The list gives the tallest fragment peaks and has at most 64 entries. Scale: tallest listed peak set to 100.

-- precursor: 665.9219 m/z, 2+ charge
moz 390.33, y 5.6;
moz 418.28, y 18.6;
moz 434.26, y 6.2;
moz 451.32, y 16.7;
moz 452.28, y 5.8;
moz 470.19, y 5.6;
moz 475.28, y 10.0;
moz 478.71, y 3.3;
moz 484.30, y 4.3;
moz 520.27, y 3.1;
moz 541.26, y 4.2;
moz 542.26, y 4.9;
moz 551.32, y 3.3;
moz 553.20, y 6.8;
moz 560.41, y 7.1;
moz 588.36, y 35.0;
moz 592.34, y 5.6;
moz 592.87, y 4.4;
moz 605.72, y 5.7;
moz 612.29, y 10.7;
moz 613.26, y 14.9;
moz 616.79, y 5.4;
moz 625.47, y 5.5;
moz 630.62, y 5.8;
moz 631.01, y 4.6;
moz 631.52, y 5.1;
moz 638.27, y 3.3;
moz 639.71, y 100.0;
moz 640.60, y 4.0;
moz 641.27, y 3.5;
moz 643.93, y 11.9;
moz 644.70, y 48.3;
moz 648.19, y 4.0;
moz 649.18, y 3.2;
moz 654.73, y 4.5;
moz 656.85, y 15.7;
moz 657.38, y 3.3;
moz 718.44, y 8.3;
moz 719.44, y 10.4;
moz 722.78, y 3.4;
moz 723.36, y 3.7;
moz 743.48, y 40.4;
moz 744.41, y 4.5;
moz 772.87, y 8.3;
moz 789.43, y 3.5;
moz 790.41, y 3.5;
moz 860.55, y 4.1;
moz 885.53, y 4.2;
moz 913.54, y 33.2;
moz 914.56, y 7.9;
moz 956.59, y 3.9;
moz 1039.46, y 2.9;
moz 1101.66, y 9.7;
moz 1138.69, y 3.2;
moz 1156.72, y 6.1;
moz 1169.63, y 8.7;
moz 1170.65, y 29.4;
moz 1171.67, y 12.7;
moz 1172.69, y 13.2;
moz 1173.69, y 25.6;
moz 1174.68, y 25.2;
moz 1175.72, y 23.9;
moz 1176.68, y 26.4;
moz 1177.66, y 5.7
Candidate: [TMTpro]-LGIPTVATVR
Confidence in the match: very strong
Precursor error: -0.9 ppm
Cleavages seen: 6 of 9
Measured neutral mass: 1329.829 Da
Ions assigned: 743.48 [y7], 588.36 [b3], 913.54 [y9], 418.28 [b1], 656.85 [prec-H2O 2+], 475.28 [b2], 914.56 [y9 isotope], 560.41 [a3], 1156.72 [b9], 390.33 [a1], 744.41 [y7 isotope], 885.53 [b6], 956.59 [b7], 1138.69 [b9-H2O]

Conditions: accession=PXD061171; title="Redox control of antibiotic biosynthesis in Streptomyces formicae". Derived from Streptomyces formicae. Proteolysis: trypsin. Fragmentation by CID; spectra measured on Orbitrap Eclipse. Expect fragment mass errors of up to 0.5 m/z.